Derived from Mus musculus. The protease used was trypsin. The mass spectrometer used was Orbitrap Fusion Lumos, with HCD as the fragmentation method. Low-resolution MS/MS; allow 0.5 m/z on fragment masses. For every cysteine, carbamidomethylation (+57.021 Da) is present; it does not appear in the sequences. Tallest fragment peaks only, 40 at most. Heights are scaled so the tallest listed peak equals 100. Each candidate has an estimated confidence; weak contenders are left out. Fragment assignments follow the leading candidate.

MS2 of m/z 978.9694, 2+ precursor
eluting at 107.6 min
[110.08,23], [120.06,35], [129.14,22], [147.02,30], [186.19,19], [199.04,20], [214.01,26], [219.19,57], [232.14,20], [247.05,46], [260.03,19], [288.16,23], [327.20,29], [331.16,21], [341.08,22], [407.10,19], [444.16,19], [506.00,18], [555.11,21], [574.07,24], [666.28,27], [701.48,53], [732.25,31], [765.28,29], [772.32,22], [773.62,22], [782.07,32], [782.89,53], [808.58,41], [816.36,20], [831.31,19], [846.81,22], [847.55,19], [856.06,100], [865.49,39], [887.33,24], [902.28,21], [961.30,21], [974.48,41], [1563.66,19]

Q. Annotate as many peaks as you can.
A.
m/z 232.14: y2+
m/z 331.16: y3+
m/z 444.16: y4+
m/z 701.48: y7+
m/z 816.36: y8+
m/z 887.33: y9+
m/z 974.48: y10+
m/z 1563.66: y15+
m/z 782.07: y15++
m/z 856.06: y16++
m/z 247.05: b2+
m/z 214.01: y2-H2O+
m/z 846.81: y16-H2O++
m/z 574.07: b5-H2O+
m/z 219.19: a2+
m/z 120.06: immonium F

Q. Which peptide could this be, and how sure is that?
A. VFFPTCCASADSGLLVGR [99%]

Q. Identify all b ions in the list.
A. b2.